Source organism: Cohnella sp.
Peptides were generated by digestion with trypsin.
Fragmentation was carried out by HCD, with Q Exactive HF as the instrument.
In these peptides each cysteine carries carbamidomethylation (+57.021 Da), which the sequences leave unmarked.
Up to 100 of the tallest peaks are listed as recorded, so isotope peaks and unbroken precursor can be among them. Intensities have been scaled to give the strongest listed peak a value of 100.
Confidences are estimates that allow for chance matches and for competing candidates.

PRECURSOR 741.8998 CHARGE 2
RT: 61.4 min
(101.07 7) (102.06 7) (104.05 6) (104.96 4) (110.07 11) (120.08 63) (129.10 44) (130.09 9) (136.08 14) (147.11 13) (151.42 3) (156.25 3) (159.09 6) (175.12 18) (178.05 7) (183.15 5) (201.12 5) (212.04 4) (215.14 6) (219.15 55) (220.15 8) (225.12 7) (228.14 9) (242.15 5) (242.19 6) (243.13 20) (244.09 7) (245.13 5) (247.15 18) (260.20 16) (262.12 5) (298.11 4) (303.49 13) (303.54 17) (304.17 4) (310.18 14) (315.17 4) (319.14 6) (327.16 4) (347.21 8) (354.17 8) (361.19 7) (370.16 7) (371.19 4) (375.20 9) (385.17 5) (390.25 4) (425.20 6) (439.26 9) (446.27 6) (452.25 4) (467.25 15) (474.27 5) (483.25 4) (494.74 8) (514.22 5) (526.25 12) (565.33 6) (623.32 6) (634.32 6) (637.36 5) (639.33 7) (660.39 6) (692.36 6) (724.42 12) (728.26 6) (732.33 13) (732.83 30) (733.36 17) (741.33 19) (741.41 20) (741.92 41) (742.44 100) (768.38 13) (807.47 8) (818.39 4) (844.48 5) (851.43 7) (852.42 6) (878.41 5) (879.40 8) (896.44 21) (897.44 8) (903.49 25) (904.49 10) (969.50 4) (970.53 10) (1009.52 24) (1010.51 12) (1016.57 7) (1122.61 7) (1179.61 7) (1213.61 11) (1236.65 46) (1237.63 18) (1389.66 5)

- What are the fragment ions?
  147.11: y1, 310.18: y2, 425.20: y3, 526.25: y4, 639.33: y5, 768.38: y6, 896.44: y7, 1009.52: y8, 1122.61: y9, 1179.61: y10, 1236.65: y11, 692.36: y12²⁺, 247.15: b2, 304.17: b3, 361.19: b4, 474.27: b5, 129.10: y1-H2O, 130.09: y1-NH3, 878.41: y7-H2O, 879.40: y7-NH3, 219.15: a2, 446.27: a5, 228.14: int. GGL, 262.12: int. FGG, 375.20: int. FGGL, 101.07: imm(Q), 102.06: imm(E), 120.08: imm(F), 136.08: imm(Y), 220.15: a2 isotope, 897.44: y7 isotope

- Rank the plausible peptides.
  #1 VFGGLLQEITDYK 0.99

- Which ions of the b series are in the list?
  b2, b3, b4 and b5.

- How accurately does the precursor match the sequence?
  Theoretical m/z = 741.8956, thus error = +5.7 ppm.

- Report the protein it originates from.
  Uncharacterized protein (KB449_32270, A0ABT6TSE8, Cohnella hashimotonis), residues 116 to 128.